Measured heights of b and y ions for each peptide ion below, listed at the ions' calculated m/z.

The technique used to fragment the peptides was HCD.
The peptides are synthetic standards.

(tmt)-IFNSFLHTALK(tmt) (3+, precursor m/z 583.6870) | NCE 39
343.25 17 b1
376.28 60 y1
399.76 12 y5^2+
489.36 43 y2
490.32 11 b2
544.81 8 b7^2+
560.40 70 y3
595.33 12 b8^2+
604.37 17 b3
661.44 100 y4
691.40 66 b4
798.50 16 y5
838.47 82 b5
951.55 66 b6

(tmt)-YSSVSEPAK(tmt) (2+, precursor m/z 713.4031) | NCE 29
376.28 19 y1
393.23 32 b1
447.31 5 y2
480.27 15 b2
544.37 100 y3
567.30 7 b3
666.37 41 b4
673.41 18 y4
753.40 17 b5
760.44 36 y5
859.51 6 y6
882.44 89 b6
946.54 8 y7
1033.57 29 y8
1050.53 15 b8

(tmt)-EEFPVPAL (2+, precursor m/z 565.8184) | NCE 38
132.10 4 y1
203.14 13 y2
300.19 72 y3
359.21 14 b1
488.26 42 b2
635.32 100 b3
732.38 49 b4
831.45 45 b5
999.53 1 b7

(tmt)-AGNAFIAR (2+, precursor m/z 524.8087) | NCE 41
175.12 80 y1
246.16 10 y2
301.21 11 b1
358.23 7 b2
359.24 5 y3
472.27 37 b3
506.31 5 y4
543.31 100 b4
577.35 6 y5
690.38 85 b5
691.39 16 y6
748.41 18 y7
803.46 15 b6